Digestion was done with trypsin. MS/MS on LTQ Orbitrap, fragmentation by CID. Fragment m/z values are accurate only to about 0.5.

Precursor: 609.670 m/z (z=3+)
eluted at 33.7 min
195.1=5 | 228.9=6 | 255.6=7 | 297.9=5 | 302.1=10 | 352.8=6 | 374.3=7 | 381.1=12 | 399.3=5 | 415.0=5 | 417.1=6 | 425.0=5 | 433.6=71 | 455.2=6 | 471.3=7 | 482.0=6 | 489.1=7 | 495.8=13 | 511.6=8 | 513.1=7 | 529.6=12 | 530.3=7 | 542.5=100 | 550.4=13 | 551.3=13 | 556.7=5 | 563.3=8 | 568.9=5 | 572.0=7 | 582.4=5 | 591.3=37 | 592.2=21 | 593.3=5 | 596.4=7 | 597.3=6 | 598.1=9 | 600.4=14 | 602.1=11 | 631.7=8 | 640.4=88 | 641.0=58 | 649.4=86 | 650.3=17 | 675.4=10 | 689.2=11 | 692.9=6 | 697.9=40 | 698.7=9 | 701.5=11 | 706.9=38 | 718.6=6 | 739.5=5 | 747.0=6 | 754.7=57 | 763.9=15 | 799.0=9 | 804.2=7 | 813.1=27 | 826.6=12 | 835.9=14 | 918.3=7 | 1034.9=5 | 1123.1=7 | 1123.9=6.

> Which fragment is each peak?
374.3 y_6++ | 649.4 y_11++ | 433.6 y_11+++ | 706.9 y_12++ +D | 763.9 y_13++ +L | 813.1 y_14++ +V | 542.5 y_14+++ | 302.1 b_3+ +SDV | 530.3 b_5+ +LD | 640.4 y_11-H2O++

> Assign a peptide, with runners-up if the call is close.
SDVLDPALLRPGRFDR
Probability correct: 99%